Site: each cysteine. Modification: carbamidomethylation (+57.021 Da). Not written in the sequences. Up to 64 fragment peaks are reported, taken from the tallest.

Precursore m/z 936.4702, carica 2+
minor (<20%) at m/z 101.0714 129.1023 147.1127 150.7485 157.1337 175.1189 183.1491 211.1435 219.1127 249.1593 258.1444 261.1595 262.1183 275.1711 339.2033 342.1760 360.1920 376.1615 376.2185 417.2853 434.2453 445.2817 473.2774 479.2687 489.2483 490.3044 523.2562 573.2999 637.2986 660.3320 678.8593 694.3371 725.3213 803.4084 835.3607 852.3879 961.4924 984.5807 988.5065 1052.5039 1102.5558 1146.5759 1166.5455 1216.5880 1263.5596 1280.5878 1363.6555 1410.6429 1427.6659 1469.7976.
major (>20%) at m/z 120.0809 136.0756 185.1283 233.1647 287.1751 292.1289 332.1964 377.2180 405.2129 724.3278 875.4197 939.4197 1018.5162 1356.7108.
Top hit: IAFIFNNLSQSNM[+15.9949]TQK, 0.99
Modified residues: oxidation on M13 | Formula: C82H130N22O26S | Calculated mass: 1870.9247 Da | Precursor mass error: +0.6 ppm | Bond coverage: 14 of 15 | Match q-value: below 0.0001 | Protein: CCR4-NOT transcription complex subunit 1 (CNOT1, A5YKK6) | Taxon: Homo sapiens | Observed mass: 1870.926 Da | Order taken from the database: I1-A2
Fragment ions: 101.0714 imm. Q | 120.0809 imm. F | 129.1023 y1-H2O | 147.1127 y1 | 157.1337 a2 | 185.1283 b2 | 258.1444 y2-NH3 | 275.1711 y2 | 332.1964 b3 | 342.1760 internal NNL | 376.1615 internal FNN | 376.2185 y3 | 417.2853 a4 | 445.2817 b4 | 479.2687 internal AFIF | 489.2483 internal IFNN | 523.2562 y4 | 573.2999 y5-CH4SO | 637.2986 y5 | 660.3320 y6-CH4SO | 724.3278 y6 | 803.4084 b7-NH3 | 835.3607 y7-NH3 | 852.3879 y7 | 875.4197 y8-CH4SO | 939.4197 y8 | 988.5065 y9-CH4SO | 1052.5039 y9 | 1166.5455 y10 | 1216.5880 y11-CH4SO | 1263.5596 y11-NH3 | 1280.5878 y11 | 1363.6555 y12-CH4SO | 1410.6429 y12-NH3 | 1427.6659 y12

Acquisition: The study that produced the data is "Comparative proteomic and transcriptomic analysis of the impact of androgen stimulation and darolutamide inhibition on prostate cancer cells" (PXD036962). Sample source (organism): Homo sapiens. Recorded for this sample: strain: VCaP; material: prostate cancer cell line. Proteins were cut into peptides with trypsin. Fragment spectra were generated by HCD and measured on Q Exactive Plus.